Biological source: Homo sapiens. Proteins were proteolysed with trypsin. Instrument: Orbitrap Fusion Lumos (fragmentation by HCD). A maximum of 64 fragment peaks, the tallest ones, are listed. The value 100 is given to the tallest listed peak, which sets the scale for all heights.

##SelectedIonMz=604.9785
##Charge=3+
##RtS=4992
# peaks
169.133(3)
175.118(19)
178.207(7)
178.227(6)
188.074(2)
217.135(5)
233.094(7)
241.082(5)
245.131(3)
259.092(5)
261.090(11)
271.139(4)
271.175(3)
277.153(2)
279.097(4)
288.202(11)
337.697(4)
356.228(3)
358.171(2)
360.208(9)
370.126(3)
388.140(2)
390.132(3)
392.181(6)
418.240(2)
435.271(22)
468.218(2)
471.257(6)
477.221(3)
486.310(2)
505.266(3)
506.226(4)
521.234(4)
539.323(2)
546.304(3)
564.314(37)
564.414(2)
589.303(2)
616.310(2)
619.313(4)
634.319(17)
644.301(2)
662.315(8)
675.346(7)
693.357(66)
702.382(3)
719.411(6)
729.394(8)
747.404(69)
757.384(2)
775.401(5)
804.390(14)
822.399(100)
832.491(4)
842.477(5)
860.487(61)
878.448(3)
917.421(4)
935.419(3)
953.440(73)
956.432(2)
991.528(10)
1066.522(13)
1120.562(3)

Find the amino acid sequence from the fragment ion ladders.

The precursor m/z of 604.9785 at charge 3+ translates to a neutral mass of 1811.914 Da.

Take water plus a proton (19.018) as the start and read the y series from the C-terminus:
y1 175.118: +156.100 = R
y2 288.202: +113.084 = L/I
y3 435.271: +147.069 = F
y4 564.314: +129.043 = E
y5 693.357: +129.043 = E
y6 822.399: +129.042 = E
y7 953.440: +131.041 = M
y8 1066.522: +113.082 = L/I
Delta (MH+ - last y): 746.40 = a gap of unknown composition

Reading the b ions from the N-terminus, with a proton (1.007) as the start:
b ion 356.228: +355.221 = a gap of unknown composition
b ion 471.257: +115.029 = D
b ion 634.319: +163.062 = Y
b ion 747.404: +113.085 = L/I
b ion 860.487: +113.083 = L/I
b ion 991.528: +131.041 = M
b ion 1120.562: +129.034 = E

Reading, N- to C-terminus: [355.221]DYLLMEEEFLR (unresolved stretches are given as masses). Any L could be I.

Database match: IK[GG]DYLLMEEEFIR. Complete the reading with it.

Gap 355.221 -> IK[GG] (355.222)
Its calculated mass is 1811.913 Da, and the precursor gives 1811.914.

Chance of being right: 0.99
Fragment matches: 175.118 (y_1); 217.135 (LM-CO internal); 233.094 (ME-CO internal); 241.082 (EE-H2O internal); 245.131 (LM internal); 259.092 (EE internal); 261.090 (ME internal); 271.175 (y_2-NH3); 277.153 (YL internal); 279.097 (DY internal); 288.202 (y_2); 356.228 (b_2); 358.171 (K[GG]D internal); 390.132 (MEE internal); 392.181 (DYL internal); 418.240 (y_3-NH3); 435.271 (y_3); 468.218 (y_7-H2O 2+); 471.257 (b_3); 477.221 (y_7 2+); 505.266 (DYLL internal); 521.234 (K[GG]DY internal); 546.304 (y_4-H2O); 564.314 (y_4); 616.310 (b_4-H2O); 634.319 (b_4); 675.346 (y_5-H2O); 693.357 (y_5); 719.411 (a_5); 729.394 (b_5-H2O); 747.404 (b_5); 804.390 (y_6-H2O); 822.399 (y_6); 832.491 (a_6); 842.477 (b_6-H2O); 860.487 (b_6); 953.440 (y_7); 991.528 (b_7); 1066.522 (y_8); 1120.562 (b_8)